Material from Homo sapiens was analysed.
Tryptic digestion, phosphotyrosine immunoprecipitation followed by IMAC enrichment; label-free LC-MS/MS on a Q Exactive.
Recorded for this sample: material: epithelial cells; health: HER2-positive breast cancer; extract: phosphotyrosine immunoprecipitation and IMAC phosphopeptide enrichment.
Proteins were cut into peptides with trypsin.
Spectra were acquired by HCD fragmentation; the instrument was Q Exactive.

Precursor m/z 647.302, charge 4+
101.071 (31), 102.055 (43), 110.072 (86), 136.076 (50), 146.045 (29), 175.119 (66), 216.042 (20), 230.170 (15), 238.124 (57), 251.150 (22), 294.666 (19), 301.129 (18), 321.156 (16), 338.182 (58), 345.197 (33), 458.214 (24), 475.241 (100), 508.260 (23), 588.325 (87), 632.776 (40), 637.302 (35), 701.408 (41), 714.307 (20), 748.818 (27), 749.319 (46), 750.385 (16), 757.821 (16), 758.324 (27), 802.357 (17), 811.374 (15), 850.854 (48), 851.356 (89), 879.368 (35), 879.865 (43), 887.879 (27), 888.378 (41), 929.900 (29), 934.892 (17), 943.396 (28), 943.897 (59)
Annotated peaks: y1 (175.119), y2 (338.182), y3 (475.241), y3^2 (238.124), y4 (588.325), y4^2 (294.666), y5 (701.408), b1 (345.197), b2 (508.260), b3 (637.302), b4 (750.385), b7^2 (632.776), b8^2 (714.307), b9^2 (757.821), b11^2 (850.854), b12^2 (879.368), b13^2 (943.396), y2-NH3 (321.156), y3-NH3 (458.214), b9-H2O^2 (748.818), internal LH (251.150), internal HY (301.129), Imm-Q (101.071), Imm-E (102.055), Imm-H (110.072), Imm-Y (136.076), Imm-Y(ph) (216.042), tag ion (230.170), b9-H2O^2 13C (749.319), b9^2 13C (758.324), b11^2 13C (851.356), b12^2 13C (879.865), b13^2 13C (943.897)
Putative peptide: (tmt)-DYEIY(ph)RDYSADGQLLHYR [fairly high]; alternatively (tmt)-DYEIYRDY(ph)SADGQLLHYR [very low]
The fragments leave the site open.
Mods: a TMT 6/10/11-plex tag on the N-terminus and phosphorylation on Y5
Share of listed intensity explained: 89%
Cleavages seen: 14 of 17
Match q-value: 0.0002
Source protein: Rho GTPase-activating protein 39 (ARHGAP39, Q9C0H5)
Position in protein: 182-199
Organism: Homo sapiens
Order taken from the database: Y5-D7, A10-D11